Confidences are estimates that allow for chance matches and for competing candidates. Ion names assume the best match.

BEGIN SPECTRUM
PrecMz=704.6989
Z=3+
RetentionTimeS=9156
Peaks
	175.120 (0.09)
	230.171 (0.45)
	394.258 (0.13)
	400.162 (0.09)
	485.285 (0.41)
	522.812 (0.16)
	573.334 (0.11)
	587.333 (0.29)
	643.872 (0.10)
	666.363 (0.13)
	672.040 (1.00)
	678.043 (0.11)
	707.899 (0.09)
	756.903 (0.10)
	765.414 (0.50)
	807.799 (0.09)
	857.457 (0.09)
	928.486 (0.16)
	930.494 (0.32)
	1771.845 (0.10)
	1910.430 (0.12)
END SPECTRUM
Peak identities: 175.120 (y1); 394.258 (b3++); 522.812 (b5++); 587.333 (b6++); 643.872 (b7++); 707.899 (b8++); 765.414 (b9++); 485.285 (y4-H3PO4); 857.457 (y12-H3PO4++); 756.903 (b9-NH3++); 672.040 (precursor-H3PO4+++); 230.171 (tag ion)
Sequence: [TMT6plex]-AK[TMT6plex]EEQELQDIQS[Phospho]R, 99%
Theoretical neutral mass: 2111.0666 Da
Intensity explained: 73%
Backbone bonds with an ion: 7 of 12
Taxon: Mus musculus
Precursor neutral mass: 2111.075 Da
Order taken from the database: A1-E3, E4-Q5, I10-S12

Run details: Organism of origin: Mus musculus. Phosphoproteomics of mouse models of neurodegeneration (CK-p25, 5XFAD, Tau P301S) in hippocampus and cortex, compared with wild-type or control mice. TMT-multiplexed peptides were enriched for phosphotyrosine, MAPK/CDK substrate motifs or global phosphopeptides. The sample was digested using trypsin. Spectra were acquired by HCD fragmentation.